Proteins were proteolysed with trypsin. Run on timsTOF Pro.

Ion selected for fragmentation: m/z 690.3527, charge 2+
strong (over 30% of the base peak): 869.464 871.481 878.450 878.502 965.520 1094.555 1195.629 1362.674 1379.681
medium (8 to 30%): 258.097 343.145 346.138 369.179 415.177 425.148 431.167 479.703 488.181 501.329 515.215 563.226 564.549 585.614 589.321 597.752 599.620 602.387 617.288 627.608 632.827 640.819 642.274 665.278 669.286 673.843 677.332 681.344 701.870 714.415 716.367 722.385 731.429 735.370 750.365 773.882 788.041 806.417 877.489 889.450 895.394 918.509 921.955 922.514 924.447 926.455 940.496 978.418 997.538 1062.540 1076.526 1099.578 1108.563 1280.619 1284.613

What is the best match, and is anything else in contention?
VGEESFETVIAAK (99%)

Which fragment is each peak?
b4+ = 415.18; y5+ = 501.33; y6+ = 602.39; y12++ = 640.82; precursor-H2O++ = 681.34; y7-NH3+ = 714.42; y7+ = 731.43; y8+ = 878.50; y9+ = 965.52; b9+ = 978.42; y10+ = 1094.56; y12+ = 1280.62

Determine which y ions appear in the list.
y5, y6, y7, y8, y9, y10 and y12.

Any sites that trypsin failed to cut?
There are none.